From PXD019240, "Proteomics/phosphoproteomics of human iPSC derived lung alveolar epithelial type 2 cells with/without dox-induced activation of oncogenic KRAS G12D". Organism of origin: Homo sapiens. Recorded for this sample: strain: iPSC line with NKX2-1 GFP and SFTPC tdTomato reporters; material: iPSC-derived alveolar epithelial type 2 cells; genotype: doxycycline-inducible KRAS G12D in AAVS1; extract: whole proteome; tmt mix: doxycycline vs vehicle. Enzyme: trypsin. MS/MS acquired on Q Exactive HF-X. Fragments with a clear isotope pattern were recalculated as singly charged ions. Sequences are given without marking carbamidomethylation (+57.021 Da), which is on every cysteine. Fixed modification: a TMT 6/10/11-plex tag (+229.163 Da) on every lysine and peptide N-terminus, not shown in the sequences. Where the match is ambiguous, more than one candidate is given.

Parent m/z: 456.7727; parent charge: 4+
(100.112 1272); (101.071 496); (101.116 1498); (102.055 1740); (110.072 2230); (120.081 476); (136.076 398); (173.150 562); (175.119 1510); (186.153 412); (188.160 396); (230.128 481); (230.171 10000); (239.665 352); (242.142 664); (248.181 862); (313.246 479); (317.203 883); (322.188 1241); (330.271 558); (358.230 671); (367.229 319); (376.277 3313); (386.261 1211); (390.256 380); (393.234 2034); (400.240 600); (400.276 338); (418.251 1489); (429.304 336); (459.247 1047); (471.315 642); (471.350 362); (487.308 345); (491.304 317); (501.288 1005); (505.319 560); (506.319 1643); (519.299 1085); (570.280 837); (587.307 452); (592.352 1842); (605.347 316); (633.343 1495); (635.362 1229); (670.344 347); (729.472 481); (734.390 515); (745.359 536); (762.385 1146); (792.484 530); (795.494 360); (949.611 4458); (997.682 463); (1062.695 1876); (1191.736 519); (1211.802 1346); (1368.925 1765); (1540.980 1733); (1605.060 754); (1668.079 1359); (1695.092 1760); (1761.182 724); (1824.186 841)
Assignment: STTNELKSEK
Probability correct: 99%
PTMs: only the fixed ones | Formula: C70[13C]12H141N16[15N]3O26 | Precursor error: +0.4 ppm | Intensity explained: 48% | Backbone bonds with an ion: 9 of 9 | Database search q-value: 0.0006 | Order not fixed by the main ion series: none
Assignments:
E immonium: 102.055
whole tag: 230.171
b1: 317.203
y1: 376.277
a2: 390.256
b2-18: 400.240
b2: 418.251
y2-18: 487.308
a3: 491.304
b3-18: 501.288
y2: 505.319
b3: 519.299
y3: 592.352
a4: 605.347
b4: 633.343
a5: 734.390
b5-17: 745.359
b5: 762.385
y4: 949.611
y5: 1062.695
y6: 1191.736